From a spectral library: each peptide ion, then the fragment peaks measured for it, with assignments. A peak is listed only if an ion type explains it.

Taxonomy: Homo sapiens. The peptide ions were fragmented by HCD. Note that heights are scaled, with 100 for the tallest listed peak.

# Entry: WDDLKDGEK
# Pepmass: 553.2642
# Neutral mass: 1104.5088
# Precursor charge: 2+
Peak m/z  INTENSITY  label
129.103  56  y1-H2O
130.087  26  y1-NH3
147.113  34  y1
159.092  100  W immonium
229.121  4  int DL
258.146  3  y2-H2O
276.157  4  y2
302.114  6  b2
333.179  63  y3
402.710  7  y7^2+
417.139  9  b3
448.204  54  y4
544.751  16  precursor-NH3^2+
576.302  17  y5
671.371  6  y6-H2O
689.383  27  y6
756.326  8  b6-NH3
786.403  5  y7-H2O
804.413  54  y7
919.446  53  y8
942.387  5  b8-NH3
Certainty: 0.99

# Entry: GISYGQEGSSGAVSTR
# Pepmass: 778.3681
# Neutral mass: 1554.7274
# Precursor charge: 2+
Peak m/z  INTENSITY  label
136.076  24  Y immonium
143.117  24  a2
171.113  24  b2
175.118  5  y1
186.087  5  int GQ
221.092  3  int YG
223.108  24  int SY-CO
240.134  17  b3-H2O
251.103  5  int SY
258.145  24  b3
349.148  6  int YGQ
363.198  32  y3
403.197  7  b4-H2O
462.266  6  y4
533.306  4  y5
559.755  8  y12-NH3^2+
590.326  17  y6
649.807  8  y13^2+
677.358  21  y7
764.393  25  y8
821.409  100  y9
950.452  70  y10
1078.515  18  y11
1118.515  6  y12-NH3
1135.528  81  y12
Certainty: 0.99

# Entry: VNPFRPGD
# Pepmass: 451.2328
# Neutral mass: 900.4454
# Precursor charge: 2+
Peak m/z  INTENSITY  label
112.088  2  R-NH3 immonium
120.082  2  F immonium
127.088  4  int PG-CO
134.046  1  y1
155.082  5  int PG
186.125  3  a2
197.093  18  b2-NH3
214.120  18  b2
217.135  9  int PF-CO
245.130  5  int PF
270.109  1  y3-H2O
288.121  12  y3
304.179  4  int FR
344.676  22  y6^2+
401.232  21  int PFR
426.216  1  y4-H2O
427.196  2  y4-NH3
444.223  14  y4
555.307  2  int PFRPG
591.292  38  y5
597.318  2  b5-NH3
670.335  4  y6-H2O
688.346  100  y6
802.387  2  y7
Certainty: 0.99

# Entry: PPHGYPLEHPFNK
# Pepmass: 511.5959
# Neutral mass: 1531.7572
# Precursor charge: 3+
Peak m/z  INTENSITY  label
110.072  100  H immonium
120.081  6  F immonium
129.103  36  y1-H2O
130.087  15  y1-NH3
136.076  21  Y immonium
147.113  20  y1
183.150  14  int PL-CO
195.089  23  int HG
195.114  12  b2
211.145  7  int PL
217.135  24  int PF-CO
235.120  46  int PH
244.130  8  y2-NH3
245.129  30  int PF
249.100  7  int EH-H2O
253.143  14  y4^2+
261.157  40  y2
267.109  8  int EH
321.673  7  y5^2+
325.159  5  b6^2+
358.154  28  int HGY
359.175  24  int PFN
377.184  14  y6-H2O^2+
389.194  6  b4
408.227  7  y3
446.893  16  y11^3+
455.204  7  int PHGY
477.248  17  int PLEH
488.255  7  y4-NH3
491.264  13  y8^2+
505.279  97  y4
524.266  16  a5
552.261  55  b5
642.335  5  y5
762.396  14  b7
771.380  13  y6
863.444  5  a8
891.449  30  b8
981.516  14  y8
1028.495  12  b9
Certainty: 0.99